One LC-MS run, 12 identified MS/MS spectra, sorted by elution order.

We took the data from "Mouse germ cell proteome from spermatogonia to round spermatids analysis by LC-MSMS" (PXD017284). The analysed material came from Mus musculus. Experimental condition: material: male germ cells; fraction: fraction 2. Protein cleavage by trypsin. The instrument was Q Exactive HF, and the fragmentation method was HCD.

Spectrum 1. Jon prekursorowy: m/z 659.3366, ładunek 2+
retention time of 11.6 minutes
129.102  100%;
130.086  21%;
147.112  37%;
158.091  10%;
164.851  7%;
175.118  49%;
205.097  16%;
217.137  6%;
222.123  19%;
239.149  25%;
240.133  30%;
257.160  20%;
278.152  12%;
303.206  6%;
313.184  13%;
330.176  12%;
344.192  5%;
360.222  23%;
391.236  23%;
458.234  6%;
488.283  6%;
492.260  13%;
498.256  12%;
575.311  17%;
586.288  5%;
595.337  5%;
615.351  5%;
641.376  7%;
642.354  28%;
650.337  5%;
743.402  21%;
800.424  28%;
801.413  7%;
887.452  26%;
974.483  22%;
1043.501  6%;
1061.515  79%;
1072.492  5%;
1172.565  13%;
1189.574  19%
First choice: KQSSSGPASQGGVK
Confidence: almost certain
Other candidates: none found
PTMs: none
Molecular formula: C53H92N18O21
Calculated mass: 1316.6684 Da
Cleavages seen: 11 of 13
Peaks accounted for:
129.10 → y1-18
130.09 → y1-17
147.11 → y1
239.15 → b2-18
240.13 → b2-17
257.16 → b2
344.19 → b3
360.22 → y4
488.28 → y5
575.31 → y6
586.29 → b13(2+)
650.34 → prec-18(2+)
743.40 → y8
800.42 → y9
887.45 → y10
974.48 → y11
1043.50 → y12-18
1061.52 → y12
1072.49 → b12
1189.57 → y13

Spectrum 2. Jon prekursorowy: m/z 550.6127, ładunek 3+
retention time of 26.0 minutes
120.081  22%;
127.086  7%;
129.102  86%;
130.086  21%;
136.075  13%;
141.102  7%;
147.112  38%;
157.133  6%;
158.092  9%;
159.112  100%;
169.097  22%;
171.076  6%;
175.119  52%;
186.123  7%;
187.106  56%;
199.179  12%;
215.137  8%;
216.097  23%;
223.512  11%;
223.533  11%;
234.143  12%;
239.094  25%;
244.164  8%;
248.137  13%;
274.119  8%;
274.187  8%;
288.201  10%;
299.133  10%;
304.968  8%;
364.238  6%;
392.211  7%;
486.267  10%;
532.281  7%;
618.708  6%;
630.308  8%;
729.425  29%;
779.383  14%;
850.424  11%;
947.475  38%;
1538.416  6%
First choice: SVVSQTTPASSNVASSK
Confidence: highly likely
Other candidates: none found
PTMs: none
Molecular formula: C67H116N20O28
Calculated mass: 1648.8268 Da
Cleavages seen: 7 of 16
Peaks accounted for:
129.10 → y1-18
130.09 → y1-17
147.11 → y1
159.11 → a2
169.10 → b2-18
187.11 → b2
216.10 → int(SQ)
234.14 → y2
392.21 → y4
630.31 → y13-18(2+)
779.38 → y8
850.42 → y9
947.48 → y10

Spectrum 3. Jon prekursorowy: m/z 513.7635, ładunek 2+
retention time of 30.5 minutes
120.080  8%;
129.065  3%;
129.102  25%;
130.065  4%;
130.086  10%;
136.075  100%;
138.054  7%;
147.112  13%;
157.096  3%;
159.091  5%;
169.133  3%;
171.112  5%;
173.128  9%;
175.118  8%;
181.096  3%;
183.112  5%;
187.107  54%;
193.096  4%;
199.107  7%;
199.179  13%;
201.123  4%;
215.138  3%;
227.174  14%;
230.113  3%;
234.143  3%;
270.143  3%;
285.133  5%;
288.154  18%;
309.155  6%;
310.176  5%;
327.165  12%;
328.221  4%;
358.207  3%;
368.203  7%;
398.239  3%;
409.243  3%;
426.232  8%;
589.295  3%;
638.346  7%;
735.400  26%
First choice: AGYPTQVYK
Confidence: almost certain
Other candidates: none found
PTMs: none
Molecular formula: C48H71N11O14
Calculated mass: 1025.5182 Da
Cleavages seen: 6 of 8
Peaks accounted for:
129.07 → b2
129.10 → y1-18
130.09 → y1-17
136.08 → imm. Y
147.11 → y1
171.11 → int(PT-28)
181.10 → int(PT-18)
199.11 → int(PT)
230.11 → int(TQ)
309.16 → int(PTQ-18)
310.18 → y2
327.17 → int(PTQ)
368.20 → y6(2+)
409.24 → y3
426.23 → int(PTQV)
589.30 → int(PTQVY)
638.35 → y5
735.40 → y6

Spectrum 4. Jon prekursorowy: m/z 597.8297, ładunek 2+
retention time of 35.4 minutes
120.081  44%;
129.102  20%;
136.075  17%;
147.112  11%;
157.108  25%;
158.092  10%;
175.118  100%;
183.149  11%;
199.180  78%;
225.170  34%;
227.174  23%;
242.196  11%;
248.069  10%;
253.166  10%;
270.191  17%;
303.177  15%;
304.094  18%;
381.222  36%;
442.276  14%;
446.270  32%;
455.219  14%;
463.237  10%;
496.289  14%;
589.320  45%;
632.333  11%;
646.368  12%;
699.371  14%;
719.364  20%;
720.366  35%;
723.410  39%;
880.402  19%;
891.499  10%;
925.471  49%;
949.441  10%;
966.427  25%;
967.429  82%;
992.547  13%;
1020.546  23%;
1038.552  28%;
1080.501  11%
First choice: RLPELNPAER
Confidence: almost certain
Other candidates: none found
PTMs: none
Molecular formula: C51H87N17O16
Calculated mass: 1193.6517 Da
Cleavages seen: 6 of 9
Peaks accounted for:
157.11 → y1-18
158.09 → y1-17
175.12 → y1
242.20 → a2
253.17 → b2-17
270.19 → b2
455.22 → y4-17
463.24 → y8(2+)
496.29 → b4
589.32 → prec-17(2+)
699.37 → y6
723.41 → b6
891.50 → b8
925.47 → y8
992.55 → a9
1020.55 → b9
1038.55 → y9

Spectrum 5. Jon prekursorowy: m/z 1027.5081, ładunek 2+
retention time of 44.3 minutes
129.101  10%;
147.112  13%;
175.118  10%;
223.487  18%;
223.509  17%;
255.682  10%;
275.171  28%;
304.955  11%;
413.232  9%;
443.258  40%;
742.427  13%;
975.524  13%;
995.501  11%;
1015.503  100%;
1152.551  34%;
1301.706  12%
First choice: LGELTM(+15.99)QLHPVSDSSPAGAK
Confidence: highly likely
Other candidates: none found
PTMs: oxidation on M6
Molecular formula: C87H144N24O31S
Calculated mass: 2053.0150 Da
Cleavages seen: 6 of 19
Peaks accounted for:
129.10 → y1-18
147.11 → y1
275.17 → y3
413.23 → b4
443.26 → y5
975.52 → b9-64
1015.50 → y11
1152.55 → y12

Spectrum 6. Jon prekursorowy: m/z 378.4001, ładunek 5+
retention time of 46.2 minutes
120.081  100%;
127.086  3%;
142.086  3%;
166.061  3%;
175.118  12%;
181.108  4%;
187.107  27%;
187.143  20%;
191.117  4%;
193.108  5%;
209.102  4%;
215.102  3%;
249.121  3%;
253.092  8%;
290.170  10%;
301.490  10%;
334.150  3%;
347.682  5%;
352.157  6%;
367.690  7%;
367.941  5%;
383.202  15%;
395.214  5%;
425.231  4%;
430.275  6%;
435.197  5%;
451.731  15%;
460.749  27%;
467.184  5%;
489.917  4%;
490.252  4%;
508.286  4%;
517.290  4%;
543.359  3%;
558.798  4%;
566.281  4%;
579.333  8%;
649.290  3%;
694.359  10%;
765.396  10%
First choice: IITVM(+15.99)GARQHAWFWR
Confidence: highly likely
Other candidates: none found
PTMs: oxidation on M5
Molecular formula: C88H130N26O19S
Calculated mass: 1886.9726 Da
Cleavages seen: 4 of 14
Peaks accounted for:
120.08 → imm. F
181.11 → y2(2+)
301.49 → y6(3+)
347.68 → y4(2+)
383.20 → y5(2+)
451.73 → y6(2+)
694.36 → y4
765.40 → y5

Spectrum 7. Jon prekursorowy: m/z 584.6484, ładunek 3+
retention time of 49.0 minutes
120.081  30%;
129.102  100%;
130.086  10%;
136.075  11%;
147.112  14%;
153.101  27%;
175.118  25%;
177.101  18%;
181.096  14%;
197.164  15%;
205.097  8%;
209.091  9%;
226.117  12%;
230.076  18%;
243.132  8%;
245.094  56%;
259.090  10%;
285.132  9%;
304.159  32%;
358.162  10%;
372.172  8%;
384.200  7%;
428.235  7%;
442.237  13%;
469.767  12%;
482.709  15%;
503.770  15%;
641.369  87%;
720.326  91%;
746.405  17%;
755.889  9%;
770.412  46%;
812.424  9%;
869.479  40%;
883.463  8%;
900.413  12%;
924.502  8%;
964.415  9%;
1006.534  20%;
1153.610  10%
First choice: KIEEVFHVEPQLQR
Confidence: almost certain
Other candidates: none found
PTMs: none
Molecular formula: C79H126N22O23
Calculated mass: 1750.9366 Da
Cleavages seen: 8 of 13
Peaks accounted for:
120.08 → imm. F
175.12 → y1
358.16 → int(EEV)
372.17 → int(IEE)
384.20 → int(VFH)
442.24 → b7(2+)
503.77 → y8(2+)
641.37 → y5
746.41 → b6
755.89 → y12(2+)
770.41 → y6
812.42 → y13(2+)
869.48 → y7
883.46 → b7
1006.53 → y8
1153.61 → y9

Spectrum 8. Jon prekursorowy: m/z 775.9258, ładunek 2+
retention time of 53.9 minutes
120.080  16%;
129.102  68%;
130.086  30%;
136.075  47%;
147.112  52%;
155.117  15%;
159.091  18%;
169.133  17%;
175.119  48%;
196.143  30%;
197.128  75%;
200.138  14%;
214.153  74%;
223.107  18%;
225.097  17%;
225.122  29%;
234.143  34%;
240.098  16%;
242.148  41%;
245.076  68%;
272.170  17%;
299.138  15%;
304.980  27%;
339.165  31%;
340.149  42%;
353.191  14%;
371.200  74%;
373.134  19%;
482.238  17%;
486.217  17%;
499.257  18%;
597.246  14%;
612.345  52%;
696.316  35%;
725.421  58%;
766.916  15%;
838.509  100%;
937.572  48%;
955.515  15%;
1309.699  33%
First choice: QLDEQVLLLQHSK
Confidence: almost certain
Other candidates: none found
PTMs: none
Molecular formula: C68H115N19O22
Calculated mass: 1549.8464 Da
Cleavages seen: 10 of 12
Peaks accounted for:
129.10 → y1-18
130.09 → y1-17
147.11 → y1
214.15 → a2
225.10 → int(HS)
225.12 → b2-17
234.14 → y2
242.15 → b2
245.08 → int(DE)
339.17 → b3-18
340.15 → b3-17
353.19 → y3-18
371.20 → y3
373.13 → int(DEQ)
482.24 → y4-17
486.22 → b4
499.26 → y4
597.25 → b5-17
612.35 → y5
696.32 → b6-17
725.42 → y6
766.92 → prec-18(2+)
838.51 → y7
937.57 → y8
1309.70 → y11

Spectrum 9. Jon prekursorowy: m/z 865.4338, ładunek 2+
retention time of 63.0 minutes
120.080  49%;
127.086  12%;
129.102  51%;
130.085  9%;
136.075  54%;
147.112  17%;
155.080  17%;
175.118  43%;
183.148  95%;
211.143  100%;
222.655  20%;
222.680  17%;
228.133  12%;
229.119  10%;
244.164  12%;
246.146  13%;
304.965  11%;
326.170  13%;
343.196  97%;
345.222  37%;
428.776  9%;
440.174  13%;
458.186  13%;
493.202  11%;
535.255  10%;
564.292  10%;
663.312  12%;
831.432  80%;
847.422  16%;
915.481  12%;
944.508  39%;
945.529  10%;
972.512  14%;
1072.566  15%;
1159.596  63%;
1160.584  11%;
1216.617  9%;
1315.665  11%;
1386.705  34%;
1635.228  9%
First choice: GPSTDLSQLGSQVDLGR
Confidence: almost certain
Other candidates: none found
PTMs: none
Molecular formula: C71H120N22O28
Calculated mass: 1728.8642 Da
Cleavages seen: 8 of 16
Peaks accounted for:
127.09 → a2
155.08 → b2
175.12 → y1
345.22 → y3
440.17 → b5-18
458.19 → b5
831.43 → y8
944.51 → y9
1072.57 → y10
1159.60 → y11

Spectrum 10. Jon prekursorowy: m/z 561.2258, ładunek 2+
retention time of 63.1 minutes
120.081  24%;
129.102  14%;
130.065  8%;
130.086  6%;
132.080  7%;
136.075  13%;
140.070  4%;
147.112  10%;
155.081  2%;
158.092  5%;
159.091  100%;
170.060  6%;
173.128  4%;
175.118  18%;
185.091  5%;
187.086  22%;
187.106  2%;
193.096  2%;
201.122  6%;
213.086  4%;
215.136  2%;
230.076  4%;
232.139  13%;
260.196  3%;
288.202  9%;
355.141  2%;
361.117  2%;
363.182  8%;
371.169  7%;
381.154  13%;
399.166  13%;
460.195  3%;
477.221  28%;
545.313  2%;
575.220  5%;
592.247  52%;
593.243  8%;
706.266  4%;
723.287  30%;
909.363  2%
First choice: (-17.03)-QTWMDNMGR
Confidence: almost certain
Other candidates: none found
PTMs: cyclisation to pyroglutamate on the N-terminus
Molecular formula: C46H68N14O15S2
Calculated mass: 1120.4430 Da
Cleavages seen: 7 of 8
Peaks accounted for:
158.09 → y1-17
159.09 → imm. W
175.12 → y1
185.09 → a2
213.09 → b2
230.08 → int(DN)
232.14 → y2
361.12 → int(MDN)
363.18 → y3
371.17 → a3
381.15 → b3-18
399.17 → b3
460.20 → y4-17
477.22 → y4
575.22 → y5-17
592.25 → y5
706.27 → y6-17
723.29 → y6
909.36 → y7

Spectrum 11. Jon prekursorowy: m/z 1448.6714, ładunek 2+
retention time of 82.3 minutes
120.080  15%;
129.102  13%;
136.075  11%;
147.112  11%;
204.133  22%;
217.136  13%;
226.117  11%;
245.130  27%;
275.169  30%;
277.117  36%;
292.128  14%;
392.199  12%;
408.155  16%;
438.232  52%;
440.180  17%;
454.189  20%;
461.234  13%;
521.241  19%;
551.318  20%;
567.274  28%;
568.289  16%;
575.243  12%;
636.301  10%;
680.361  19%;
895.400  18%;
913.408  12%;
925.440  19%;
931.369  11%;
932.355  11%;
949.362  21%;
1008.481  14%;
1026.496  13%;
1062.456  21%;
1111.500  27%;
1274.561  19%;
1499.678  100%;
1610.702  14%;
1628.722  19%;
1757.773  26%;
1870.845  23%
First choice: LMFEYQTLLEEPQYGENMEIYAGK
Confidence: almost certain
Other candidates: none found
PTMs: none
Molecular formula: C131H194N28O42S2
Calculated mass: 2895.3347 Da
Cleavages seen: 17 of 23
Peaks accounted for:
120.08 → imm. F
129.10 → y1-18
136.08 → imm. Y
147.11 → y1
204.13 → y2
217.14 → a2
226.12 → int(PQ)
245.13 → b2
275.17 → y3
277.12 → int(FE)
292.13 → int(YQ)
392.20 → b3
408.16 → int(MFE)
438.23 → y4
440.18 → int(FEY)
521.24 → b4
551.32 → y5
575.24 → int(PQYGE)
680.36 → y6
895.40 → b7-18
913.41 → b7
925.44 → y8
1008.48 → b8-18
1026.50 → b8
1111.50 → y10
1274.56 → y11
1499.68 → y13
1610.70 → y14-18
1628.72 → y14
1757.77 → y15
1870.85 → y16

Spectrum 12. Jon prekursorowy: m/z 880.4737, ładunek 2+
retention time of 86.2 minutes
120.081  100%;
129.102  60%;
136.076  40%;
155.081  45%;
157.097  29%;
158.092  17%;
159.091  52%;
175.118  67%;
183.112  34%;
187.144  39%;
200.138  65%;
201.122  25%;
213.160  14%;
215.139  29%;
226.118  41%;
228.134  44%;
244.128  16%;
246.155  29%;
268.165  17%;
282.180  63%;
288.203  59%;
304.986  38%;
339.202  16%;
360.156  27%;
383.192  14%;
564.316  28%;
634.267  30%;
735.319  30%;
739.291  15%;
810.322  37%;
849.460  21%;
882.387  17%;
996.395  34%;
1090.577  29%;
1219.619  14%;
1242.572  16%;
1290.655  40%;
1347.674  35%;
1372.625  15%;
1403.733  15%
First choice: VTVIGAETLLADLEGMK
Confidence: highly likely
Other candidates: none found
PTMs: none
Molecular formula: C77H134N18O26S
Calculated mass: 1758.9437 Da
Cleavages seen: 5 of 16
Peaks accounted for:
129.10 → y1-18
183.11 → b2-18
201.12 → b2
282.18 → b3-18
1090.58 → y10
1219.62 → y11
1290.66 → y12
1347.67 → y13